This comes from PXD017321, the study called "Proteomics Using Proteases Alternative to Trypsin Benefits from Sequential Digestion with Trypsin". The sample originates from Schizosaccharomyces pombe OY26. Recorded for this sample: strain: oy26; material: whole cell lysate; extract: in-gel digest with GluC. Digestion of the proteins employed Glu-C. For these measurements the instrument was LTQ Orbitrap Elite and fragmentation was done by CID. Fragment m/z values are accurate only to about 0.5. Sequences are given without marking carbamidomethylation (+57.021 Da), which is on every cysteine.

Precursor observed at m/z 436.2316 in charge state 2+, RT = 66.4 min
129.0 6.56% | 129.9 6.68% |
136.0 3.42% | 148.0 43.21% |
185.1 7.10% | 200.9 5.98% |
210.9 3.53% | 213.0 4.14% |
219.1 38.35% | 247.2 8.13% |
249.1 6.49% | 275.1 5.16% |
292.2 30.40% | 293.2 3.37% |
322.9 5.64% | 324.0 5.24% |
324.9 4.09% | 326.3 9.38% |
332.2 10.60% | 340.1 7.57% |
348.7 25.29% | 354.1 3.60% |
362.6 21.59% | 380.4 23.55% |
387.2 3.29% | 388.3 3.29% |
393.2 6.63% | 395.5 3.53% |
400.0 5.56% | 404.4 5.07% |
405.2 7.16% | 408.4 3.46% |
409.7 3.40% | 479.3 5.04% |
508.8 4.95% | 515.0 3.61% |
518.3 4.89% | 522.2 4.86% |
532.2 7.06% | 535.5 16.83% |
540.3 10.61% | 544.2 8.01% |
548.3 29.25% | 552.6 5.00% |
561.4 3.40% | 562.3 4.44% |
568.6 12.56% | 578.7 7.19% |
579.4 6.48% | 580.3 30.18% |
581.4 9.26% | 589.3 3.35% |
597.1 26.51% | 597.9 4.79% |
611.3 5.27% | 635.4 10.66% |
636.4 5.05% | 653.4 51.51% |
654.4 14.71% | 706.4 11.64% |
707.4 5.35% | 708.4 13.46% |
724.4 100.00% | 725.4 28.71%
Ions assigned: y1 +E (148.0), y2 +A (219.1), y3 +L (332.2), y4 +F (479.3), y5 +T (580.3), y6 +K (708.4), b2 +YK (292.2), b3 +T (393.2), b4 +F (540.3), b5 +L (653.4), b6 +A (724.4), y5-H2O (562.3), b2-NH3 (275.1), b4-H2O (522.2), b5-H2O (635.4), b6-H2O (706.4), y5 isotope (581.4), b5 isotope (654.4), b6 isotope (725.4)
Proposed peptide: YKTFLAE
How sure: confident
Calculated mass: 870.4487 Da
Bonds covered: 6 of 6
Protein: Threonine--tRNA ligase, cytoplasmic (ths1, P87144)
Position in protein: 279-285
Measured neutral mass: 870.449 Da